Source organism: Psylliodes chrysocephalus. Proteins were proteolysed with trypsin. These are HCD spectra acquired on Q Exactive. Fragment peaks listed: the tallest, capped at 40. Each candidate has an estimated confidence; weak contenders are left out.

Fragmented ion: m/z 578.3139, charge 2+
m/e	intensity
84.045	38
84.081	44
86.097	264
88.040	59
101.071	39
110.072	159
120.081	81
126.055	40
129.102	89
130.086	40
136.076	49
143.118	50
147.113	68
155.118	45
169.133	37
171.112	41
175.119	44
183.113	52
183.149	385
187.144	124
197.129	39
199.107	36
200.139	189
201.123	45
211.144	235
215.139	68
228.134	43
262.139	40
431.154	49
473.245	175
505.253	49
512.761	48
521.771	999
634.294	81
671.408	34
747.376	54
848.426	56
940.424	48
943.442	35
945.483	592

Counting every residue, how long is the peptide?
The peptide has 10 residues.

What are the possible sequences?
LPPTIEVAC(cam)R [0.99]

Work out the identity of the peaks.
521.771 y9^2+, 945.483 y8, 183.149 a2, 86.097 imm L/I, 211.144 b2, 473.245 y8^2+, 187.144 TI-28 internal, 634.294 y5, 215.139 TI internal, 848.426 y7, 747.376 y6, 143.118 VA-28 internal, 505.253 y4, 512.761 y9-18^2+, 175.119 y1, 171.112 VA internal, 197.129 TI-18 internal, 84.045 imm E-18, 199.107 PT internal

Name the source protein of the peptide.
Uncharacterized protein (PSYICH_LOCUS14928, A0A9P0GMS7), residues 629 to 638.

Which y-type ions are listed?
y1, y4, y5, y6, y7, y8 and y9.

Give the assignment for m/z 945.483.
At m/z 945.483 the ion is y8, which denotes the last 8 residues (PTIEVACR), charge 1+.